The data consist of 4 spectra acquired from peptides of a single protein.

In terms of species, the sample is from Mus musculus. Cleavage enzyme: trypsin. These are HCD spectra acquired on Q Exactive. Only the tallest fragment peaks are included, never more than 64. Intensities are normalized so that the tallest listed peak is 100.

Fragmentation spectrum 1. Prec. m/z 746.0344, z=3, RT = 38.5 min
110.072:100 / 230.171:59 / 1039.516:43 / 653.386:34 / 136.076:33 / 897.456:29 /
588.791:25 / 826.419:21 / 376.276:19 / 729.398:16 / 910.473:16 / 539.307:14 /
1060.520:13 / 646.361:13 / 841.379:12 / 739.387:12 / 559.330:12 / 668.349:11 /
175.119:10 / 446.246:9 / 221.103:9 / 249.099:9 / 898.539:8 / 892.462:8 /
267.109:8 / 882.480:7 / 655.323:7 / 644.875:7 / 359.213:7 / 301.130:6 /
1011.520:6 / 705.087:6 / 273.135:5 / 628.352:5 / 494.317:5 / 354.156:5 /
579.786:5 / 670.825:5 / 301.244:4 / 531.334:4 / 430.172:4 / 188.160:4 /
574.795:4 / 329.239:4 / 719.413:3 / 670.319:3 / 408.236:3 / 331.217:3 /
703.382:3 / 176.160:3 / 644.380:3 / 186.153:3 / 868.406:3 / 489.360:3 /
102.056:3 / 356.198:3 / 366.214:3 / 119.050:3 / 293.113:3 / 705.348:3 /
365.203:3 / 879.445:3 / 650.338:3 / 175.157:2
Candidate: [+229.1629]-ESLSTYEHYASAEM[+31.9898]K[+229.1629] 90%
Fragment annotation:
376.28 y(1)
539.31 y(2)
668.35 y(3)
739.39 y(4)
826.42 y(5)
897.46 y(6)
1060.52 y(7)
359.21 b(1)
446.25 b(2)
559.33 b(3)
646.36 b(4)
910.47 b(6)
1039.52 b(7)
588.79 b(8)^2+
670.32 b(9)^2+
650.34 y(3)-H2O
879.45 y(6)-H2O
628.35 b(4)-H2O
729.40 b(5)-H2O
892.46 b(6)-H2O
579.79 b(8)-H2O^2+
331.22 a(1)
531.33 a(3)
882.48 a(6)
1011.52 a(7)
249.10 internal EH-H2O
267.11 internal EH
273.14 internal HY-CO
293.11 internal YE
301.13 internal HY
430.17 internal YEH
102.06 imm E
110.07 imm H
136.08 imm Y
230.17 whole tag
670.83 b(9)^2+ 13C

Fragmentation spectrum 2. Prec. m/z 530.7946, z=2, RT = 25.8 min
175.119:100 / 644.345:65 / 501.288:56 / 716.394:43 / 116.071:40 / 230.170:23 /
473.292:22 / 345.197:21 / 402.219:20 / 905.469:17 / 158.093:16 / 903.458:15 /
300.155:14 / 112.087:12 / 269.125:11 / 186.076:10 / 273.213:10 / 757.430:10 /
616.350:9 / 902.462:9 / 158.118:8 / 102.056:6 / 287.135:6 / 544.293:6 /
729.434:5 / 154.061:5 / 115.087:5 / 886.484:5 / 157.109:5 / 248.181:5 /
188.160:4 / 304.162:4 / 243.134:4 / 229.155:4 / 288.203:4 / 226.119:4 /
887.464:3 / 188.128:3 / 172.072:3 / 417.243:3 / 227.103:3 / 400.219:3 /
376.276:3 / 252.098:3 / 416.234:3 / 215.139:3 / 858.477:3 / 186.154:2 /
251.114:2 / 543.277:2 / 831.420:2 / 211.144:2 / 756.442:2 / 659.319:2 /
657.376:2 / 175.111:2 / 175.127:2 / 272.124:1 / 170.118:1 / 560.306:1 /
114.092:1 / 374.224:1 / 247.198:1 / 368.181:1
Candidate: [+229.1629]-DGVE[+14.0157]IER 90%
Fragment annotation:
175.12 y(1)
304.16 y(2)
417.24 y(3)
560.31 y(4)
716.39 y(6)
345.20 b(1)
402.22 b(2)
501.29 b(3)
644.35 b(4)
757.43 b(5)
157.11 y(1)-H2O
158.09 y(1)-NH3
287.14 y(2)-NH3
400.22 y(3)-NH3
543.28 y(4)-NH3
374.22 a(2)
473.29 a(3)
616.35 a(4)
729.43 a(5)
215.14 internal VE[+14.0157]-CO
243.13 internal VE[+14.0157]
300.16 internal GVE[+14.0157]
102.06 imm E
112.09 imm R-NH3
230.17 whole tag

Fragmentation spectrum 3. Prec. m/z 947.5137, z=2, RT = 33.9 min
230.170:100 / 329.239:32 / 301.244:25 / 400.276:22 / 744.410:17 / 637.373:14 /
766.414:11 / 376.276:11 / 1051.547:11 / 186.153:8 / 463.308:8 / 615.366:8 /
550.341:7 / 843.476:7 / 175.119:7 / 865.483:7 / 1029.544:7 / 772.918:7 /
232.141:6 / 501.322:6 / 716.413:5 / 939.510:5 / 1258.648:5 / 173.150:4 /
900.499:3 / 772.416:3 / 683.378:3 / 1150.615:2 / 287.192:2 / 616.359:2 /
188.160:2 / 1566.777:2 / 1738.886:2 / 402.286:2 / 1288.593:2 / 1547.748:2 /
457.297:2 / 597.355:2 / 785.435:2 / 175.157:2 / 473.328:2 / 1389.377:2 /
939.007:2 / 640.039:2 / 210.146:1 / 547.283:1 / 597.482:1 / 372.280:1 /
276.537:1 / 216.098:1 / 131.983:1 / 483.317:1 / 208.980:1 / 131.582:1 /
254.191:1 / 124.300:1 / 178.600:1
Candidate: [+229.1629]-VATNEVGEVESSSK[+229.1629] 99%
Fragment annotation:
376.28 y(1)
463.31 y(2)
550.34 y(3)
637.37 y(4)
766.41 y(5)
865.48 y(6)
1051.55 y(8)
1150.62 y(9)
329.24 b(1)
400.28 b(2)
501.32 b(3)
615.37 b(4)
744.41 b(5)
843.48 b(6)
900.50 b(7)
1029.54 b(8)
483.32 b(3)-H2O
597.36 b(4)-H2O
301.24 a(1)
372.28 a(2)
473.33 a(3)
716.41 a(5)
939.01 prec-NH3^2+
216.10 internal TN
230.17 whole tag

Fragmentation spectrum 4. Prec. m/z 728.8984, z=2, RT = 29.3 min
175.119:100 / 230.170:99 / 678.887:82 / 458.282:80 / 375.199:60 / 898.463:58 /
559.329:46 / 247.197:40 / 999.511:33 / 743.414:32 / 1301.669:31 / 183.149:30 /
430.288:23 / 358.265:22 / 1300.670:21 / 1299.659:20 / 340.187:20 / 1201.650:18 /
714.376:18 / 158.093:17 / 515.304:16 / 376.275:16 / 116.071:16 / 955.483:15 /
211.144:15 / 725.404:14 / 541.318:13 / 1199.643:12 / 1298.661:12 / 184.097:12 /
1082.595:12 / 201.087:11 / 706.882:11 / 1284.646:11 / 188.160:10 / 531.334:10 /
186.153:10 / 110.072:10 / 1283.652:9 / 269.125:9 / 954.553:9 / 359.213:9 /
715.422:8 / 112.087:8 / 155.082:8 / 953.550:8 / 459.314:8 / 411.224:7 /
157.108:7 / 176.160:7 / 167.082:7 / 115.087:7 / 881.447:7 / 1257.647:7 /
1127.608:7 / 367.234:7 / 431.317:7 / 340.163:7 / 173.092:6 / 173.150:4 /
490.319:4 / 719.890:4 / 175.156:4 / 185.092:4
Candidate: [+229.1629]-K[+100.0160]TPSPIEAER 90%
Fragment annotation:
175.12 y(1)
375.20 y(3)
714.38 y(6)
898.46 y(8)
999.51 y(9)
458.28 b(1)
559.33 b(2)
743.41 b(4)
953.55 b(6)
1082.60 b(7)
157.11 y(1)-H2O
158.09 y(1)-NH3
541.32 b(2)-H2O
725.40 b(4)-H2O
430.29 a(1)
531.33 a(2)
715.42 a(4)
719.89 prec-H2O^2+
167.08 internal PS-H2O
173.09 internal EA-CO
183.15 internal PI-CO
185.09 internal PS
201.09 internal EA
211.14 internal PI
340.19 internal PIE
411.22 internal PIEA
112.09 imm R-NH3
230.17 whole tag
954.55 b(6) 13C

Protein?
Titin (Ttn, A2ASS6).